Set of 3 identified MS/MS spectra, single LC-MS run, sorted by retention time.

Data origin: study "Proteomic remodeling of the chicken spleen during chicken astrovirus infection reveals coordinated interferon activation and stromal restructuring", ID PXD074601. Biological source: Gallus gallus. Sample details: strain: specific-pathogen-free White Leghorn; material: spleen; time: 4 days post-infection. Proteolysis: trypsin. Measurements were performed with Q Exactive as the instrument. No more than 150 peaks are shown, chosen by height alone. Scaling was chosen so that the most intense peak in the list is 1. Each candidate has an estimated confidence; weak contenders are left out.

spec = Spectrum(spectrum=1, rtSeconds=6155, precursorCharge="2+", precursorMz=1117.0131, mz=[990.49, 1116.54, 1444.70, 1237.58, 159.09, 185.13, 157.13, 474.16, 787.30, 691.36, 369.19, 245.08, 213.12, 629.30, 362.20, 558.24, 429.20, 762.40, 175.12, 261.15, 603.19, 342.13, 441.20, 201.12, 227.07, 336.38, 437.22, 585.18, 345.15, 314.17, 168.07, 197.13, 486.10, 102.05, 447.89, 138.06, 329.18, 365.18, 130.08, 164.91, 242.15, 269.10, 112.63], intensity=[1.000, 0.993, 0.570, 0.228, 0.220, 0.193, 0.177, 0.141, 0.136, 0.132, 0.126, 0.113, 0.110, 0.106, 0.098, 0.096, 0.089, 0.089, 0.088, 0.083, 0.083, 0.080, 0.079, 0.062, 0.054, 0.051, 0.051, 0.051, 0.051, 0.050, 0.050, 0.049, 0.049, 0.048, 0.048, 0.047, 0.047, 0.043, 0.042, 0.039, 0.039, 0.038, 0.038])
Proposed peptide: AIEDEGGDPDEIPMASELTNK at M+2
Confidence in the match: 99%
Modified residues: none | Neutral mass: 2232.012 Da (M+2 peak)
Peak identities:
m/z 261.15: y(2)+ +NK
m/z 362.20: y(3)+ +T
m/z 691.36: y(6)+ +SEL
m/z 762.40: y(7)+ +A
m/z 990.49: y(9)+ +PM
m/z 1444.70: y(13)+
m/z 185.13: b(2)+ +AI
m/z 314.17: b(3)+ +E
m/z 429.20: b(4)+ +D
m/z 558.24: b(5)+ +E
m/z 787.30: b(8)+ +GGD
m/z 130.08: y(1)-NH3+
m/z 157.13: a(2)+
m/z 227.07: ED-H2O internal
m/z 245.08: ED internal
m/z 342.13: PDE internal
m/z 629.30: PMASEL internal
m/z 102.05: Imm-E

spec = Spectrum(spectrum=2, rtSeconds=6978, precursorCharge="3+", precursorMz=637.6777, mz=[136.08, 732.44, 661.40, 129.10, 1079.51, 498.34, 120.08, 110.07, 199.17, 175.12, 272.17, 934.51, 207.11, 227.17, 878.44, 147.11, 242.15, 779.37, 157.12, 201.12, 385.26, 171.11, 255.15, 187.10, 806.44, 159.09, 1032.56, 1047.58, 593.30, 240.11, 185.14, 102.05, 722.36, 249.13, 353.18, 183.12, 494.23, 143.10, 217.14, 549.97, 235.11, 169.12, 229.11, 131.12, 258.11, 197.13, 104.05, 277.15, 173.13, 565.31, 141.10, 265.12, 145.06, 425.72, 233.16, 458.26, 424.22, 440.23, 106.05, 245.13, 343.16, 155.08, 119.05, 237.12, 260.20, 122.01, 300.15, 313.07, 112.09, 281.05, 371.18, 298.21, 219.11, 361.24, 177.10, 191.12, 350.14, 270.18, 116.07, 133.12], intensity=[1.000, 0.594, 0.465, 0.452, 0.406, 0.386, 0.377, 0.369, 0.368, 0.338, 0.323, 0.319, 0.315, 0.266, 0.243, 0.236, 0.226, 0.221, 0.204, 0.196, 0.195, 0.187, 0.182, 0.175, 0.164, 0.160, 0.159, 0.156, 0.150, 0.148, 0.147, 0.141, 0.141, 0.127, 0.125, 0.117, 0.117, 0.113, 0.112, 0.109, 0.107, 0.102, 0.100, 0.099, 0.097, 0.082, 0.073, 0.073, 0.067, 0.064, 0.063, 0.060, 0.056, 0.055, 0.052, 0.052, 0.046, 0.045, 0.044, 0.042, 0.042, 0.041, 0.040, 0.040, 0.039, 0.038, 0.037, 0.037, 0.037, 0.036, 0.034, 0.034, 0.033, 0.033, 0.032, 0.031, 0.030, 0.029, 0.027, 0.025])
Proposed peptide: DLQHVEGVSGGVAYLIPR at M+1
Confidence in the match: 99%
Modified residues: none | Neutral mass: 1910.011 Da (M+1 peak)
Peak identities:
m/z 175.12: y(1)+ +R
m/z 272.17: y(2)+ +P
m/z 385.26: y(3)+ +I
m/z 498.34: y(4)+ +L
m/z 661.40: y(5)+ +Y
m/z 732.44: y(6)+ +A
m/z 494.23: b(4)+
m/z 593.30: b(5)+ +V
m/z 722.36: b(6)+ +E
m/z 779.37: b(7)+ +G
m/z 878.44: b(8)+ +V
m/z 1079.51: b(11)+ +SGG
m/z 255.15: y(2)-NH3+
m/z 201.12: a(2)+
m/z 565.31: a(5)+
m/z 145.06: SG internal
m/z 171.11: VA internal
m/z 207.11: AY-CO internal
m/z 235.11: AY internal
m/z 242.15: LQ internal
m/z 277.15: YL internal
m/z 102.05: Imm-E
m/z 110.07: Imm-H
m/z 112.09: Imm-R-NH3
m/z 136.08: Imm-Y

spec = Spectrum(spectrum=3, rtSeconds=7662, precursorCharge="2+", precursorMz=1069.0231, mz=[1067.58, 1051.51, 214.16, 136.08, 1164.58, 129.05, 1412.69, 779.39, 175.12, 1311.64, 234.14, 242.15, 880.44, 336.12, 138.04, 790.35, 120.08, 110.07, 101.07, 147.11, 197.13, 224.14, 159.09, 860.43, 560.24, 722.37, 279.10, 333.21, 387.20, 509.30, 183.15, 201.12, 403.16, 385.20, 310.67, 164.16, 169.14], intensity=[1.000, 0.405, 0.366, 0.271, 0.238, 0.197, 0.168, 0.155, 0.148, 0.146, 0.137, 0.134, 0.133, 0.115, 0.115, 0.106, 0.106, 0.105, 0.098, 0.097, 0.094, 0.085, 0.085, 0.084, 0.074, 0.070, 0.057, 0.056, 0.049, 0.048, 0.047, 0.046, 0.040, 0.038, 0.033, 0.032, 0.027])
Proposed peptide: QIYDGFTFIGNTGPYEVSK at M+1
Confidence in the match: 99%
Modified residues: none | Neutral mass: 2136.032 Da (M+1 peak)
Peak identities:
m/z 147.11: y(1)+ +K
m/z 234.14: y(2)+ +S
m/z 333.21: y(3)+ +V
m/z 722.37: y(6)+ +PYE
m/z 779.39: y(7)+ +G
m/z 880.44: y(8)+ +T
m/z 1051.51: y(10)+ +GN
m/z 1164.58: y(11)+ +I
m/z 1311.64: y(12)+ +F
m/z 1412.69: y(13)+ +T
m/z 242.15: b(2)+ +QI
m/z 224.14: b(2)-H2O+
m/z 387.20: b(3)-H2O+
m/z 560.24: b(5)-NH3+
m/z 101.07: a(1)+
m/z 214.16: a(2)+
m/z 279.10: YD internal
m/z 336.12: YDG internal
m/z 120.08: Imm-F
m/z 136.08: Imm-Y